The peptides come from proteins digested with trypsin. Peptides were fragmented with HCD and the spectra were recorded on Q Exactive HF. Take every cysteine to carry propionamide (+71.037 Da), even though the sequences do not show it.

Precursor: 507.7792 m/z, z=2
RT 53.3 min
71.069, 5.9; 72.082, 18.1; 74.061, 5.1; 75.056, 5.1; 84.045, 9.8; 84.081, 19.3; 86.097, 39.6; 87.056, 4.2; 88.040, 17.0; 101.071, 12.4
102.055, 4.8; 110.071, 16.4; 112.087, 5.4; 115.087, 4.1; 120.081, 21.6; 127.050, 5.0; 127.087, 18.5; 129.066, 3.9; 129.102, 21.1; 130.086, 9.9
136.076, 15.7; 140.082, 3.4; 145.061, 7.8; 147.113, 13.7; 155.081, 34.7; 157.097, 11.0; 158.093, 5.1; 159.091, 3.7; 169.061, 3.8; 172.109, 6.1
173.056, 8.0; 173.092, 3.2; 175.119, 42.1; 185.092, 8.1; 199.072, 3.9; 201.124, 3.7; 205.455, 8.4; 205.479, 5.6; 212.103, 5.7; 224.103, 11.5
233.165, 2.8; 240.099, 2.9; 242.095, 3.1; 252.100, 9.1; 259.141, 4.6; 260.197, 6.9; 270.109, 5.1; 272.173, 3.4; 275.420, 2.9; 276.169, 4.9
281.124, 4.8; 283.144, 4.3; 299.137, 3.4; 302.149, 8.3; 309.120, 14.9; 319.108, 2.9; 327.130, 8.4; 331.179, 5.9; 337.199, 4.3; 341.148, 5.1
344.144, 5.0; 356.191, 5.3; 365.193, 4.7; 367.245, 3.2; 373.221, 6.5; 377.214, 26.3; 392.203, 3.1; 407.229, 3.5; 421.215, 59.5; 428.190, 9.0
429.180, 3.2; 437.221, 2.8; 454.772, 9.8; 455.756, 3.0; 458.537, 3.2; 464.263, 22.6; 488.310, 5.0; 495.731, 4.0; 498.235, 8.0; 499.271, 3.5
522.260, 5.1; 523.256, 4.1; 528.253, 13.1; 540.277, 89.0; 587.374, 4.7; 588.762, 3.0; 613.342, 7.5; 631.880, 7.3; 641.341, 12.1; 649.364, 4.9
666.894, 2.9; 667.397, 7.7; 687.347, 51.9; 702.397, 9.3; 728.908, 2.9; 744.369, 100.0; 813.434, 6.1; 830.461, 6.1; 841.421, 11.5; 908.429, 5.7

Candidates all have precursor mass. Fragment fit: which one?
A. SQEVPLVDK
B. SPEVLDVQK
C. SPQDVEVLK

C: SPQDVEVLK. Per candidate, the matched b and y ions number 2 for A, 4 for B and 8 for C.

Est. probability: 0.99
Fragment annotation: imm V 72.082 | imm E-H2O 84.045 | imm K-NH3 84.081 | imm L/I 86.097 | imm D 88.040 | imm Q 101.071 | imm E 102.055 | y1-H2O 129.102 | y1-NH3 130.086 | y1 147.113 | a2 157.097 | b2 185.092 | y2 260.197 | y8 2+ 464.263 | y4 488.310 | p-NH3 2+ 499.271 | y5 587.374 | y6 702.397 | y7-NH3 813.434 | y7 830.461